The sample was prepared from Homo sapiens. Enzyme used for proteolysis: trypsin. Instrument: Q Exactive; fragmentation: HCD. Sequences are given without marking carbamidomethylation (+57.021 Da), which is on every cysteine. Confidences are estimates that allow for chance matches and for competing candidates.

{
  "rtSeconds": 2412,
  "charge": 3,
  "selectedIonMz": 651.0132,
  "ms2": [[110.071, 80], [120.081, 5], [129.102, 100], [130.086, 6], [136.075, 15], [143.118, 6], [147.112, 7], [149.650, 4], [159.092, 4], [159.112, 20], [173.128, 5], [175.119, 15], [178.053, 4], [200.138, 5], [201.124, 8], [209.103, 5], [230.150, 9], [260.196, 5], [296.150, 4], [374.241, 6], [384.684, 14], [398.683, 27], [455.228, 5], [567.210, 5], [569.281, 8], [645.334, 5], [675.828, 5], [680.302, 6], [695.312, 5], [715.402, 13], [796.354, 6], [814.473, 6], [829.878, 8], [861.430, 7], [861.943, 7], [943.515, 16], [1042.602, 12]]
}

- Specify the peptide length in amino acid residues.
  Its length is 17 residues.

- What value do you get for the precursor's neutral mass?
  Applying (m/z − 1.00728) × 3 yields 1950.018 Da.

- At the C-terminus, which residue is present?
  Lysine, K.

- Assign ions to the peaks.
  147.112 [y(1)], 260.196 [y(2)], 374.241 [y(3)], 715.402 [y(6)], 814.473 [y(7)], 943.515 [y(8)], 1042.602 [y(9)], 861.430 [y(15)(2+)], 230.150 [b(2)], 796.354 [b(7)], 398.683 [b(7)(2+)], 455.228 [b(8)(2+)], 569.281 [b(10)(2+)], 675.828 [b(12)(2+)], 129.102 [y(1)-H2O], 130.086 [y(1)-NH3], 645.334 [parent-NH3(3+)], 209.103 [int AH], 110.071 [Imm-H]

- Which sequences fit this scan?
  TKENDAHLVEVNLNNIK [high, 99%]